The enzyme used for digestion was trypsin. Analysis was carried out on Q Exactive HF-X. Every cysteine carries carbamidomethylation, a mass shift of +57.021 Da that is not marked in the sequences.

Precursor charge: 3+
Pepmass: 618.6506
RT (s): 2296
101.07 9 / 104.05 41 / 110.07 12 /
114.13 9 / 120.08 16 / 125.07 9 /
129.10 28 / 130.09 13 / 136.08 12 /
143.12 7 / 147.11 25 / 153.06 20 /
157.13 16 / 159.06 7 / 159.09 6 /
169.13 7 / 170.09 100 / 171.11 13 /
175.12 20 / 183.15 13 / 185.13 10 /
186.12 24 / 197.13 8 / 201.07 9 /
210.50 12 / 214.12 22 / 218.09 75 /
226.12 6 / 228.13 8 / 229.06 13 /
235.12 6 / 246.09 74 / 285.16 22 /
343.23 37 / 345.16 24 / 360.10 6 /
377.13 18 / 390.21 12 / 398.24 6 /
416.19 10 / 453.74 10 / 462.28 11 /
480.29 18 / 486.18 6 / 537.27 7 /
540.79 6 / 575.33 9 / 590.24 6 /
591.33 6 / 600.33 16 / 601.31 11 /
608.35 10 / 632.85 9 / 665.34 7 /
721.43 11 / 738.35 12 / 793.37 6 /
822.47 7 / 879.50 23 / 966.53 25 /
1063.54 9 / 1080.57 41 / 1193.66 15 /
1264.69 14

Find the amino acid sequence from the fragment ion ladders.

Precursor m/z = 618.6506, charge = 3+, neutral mass = 1852.930 Da.

y series from the C-terminal end, starting value H2O + H+ (19.018):
y1 147.11: +128.09 = K
y3 343.23: +196.12 = a gap that fits P + V (order open)
y4 480.29: +137.06 = H
y5 608.35: +128.06 = Q
y6 721.43: +113.08 = L/I
y7 822.47: +101.04 = T
y8 879.50: +57.03 = G
y9 966.53: +87.03 = S
y10 1080.57: +114.04 = N
y11 1193.66: +113.09 = L/I
y12 1264.69: +71.03 = A
Difference between MH+ and the last y ion: 589.25 = a stretch that the mass alone does not identify

b-ion ladder, read starting at the N-terminus, from a single proton (1.007):
b2 246.09: +245.08 = a gap that fits M + N (order open)
b3 377.13: +131.04 = M
b5 590.24: +213.11 = a gap that fits G + R, or N + V (order open)

From these steps alone: [245.08]M[213.11]ALNSGTLQH[196.12]K. Mass does not tell L from I, so L stands for either.

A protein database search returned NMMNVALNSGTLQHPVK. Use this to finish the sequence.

NM accounts for the 245.08 gap (calc. 245.083).
NV accounts for the 213.11 gap (calc. 213.111).
PV accounts for the 196.12 gap (calc. 196.121).
Peptide mass: 1852.929 Da (calculated).

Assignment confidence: confident
Interpreted peaks: immonium Q 101.07; immonium M 104.05; immonium H 110.07; y1-H2O 129.10; y1-NH3 130.09; int(VA-CO) 143.12; y1 147.11; int(AL-CO) 157.13; int(PV-CO) 169.13; int(VA) 171.11; int(AL) 185.13; int(NV-CO) 186.12; int(PV) 197.13; int(NV) 214.12; a2 218.09; int(LN) 228.13; b2-NH3 229.06; int(HP) 235.12; b2 246.09; int(NVA) 285.16; y3 343.23; int(MNV) 345.16; b3-NH3 360.10; b3 377.13; int(NVAL) 398.24; int(MNVA) 416.19; y4-H2O 462.28; y4 480.29; y10++ 540.79; b5 590.24; y5 608.35; y12++ 632.85; y6 721.43; y7 822.47; y8 879.50; y9 966.53; y10-NH3 1063.54; y10 1080.57; y11 1193.66; y12 1264.69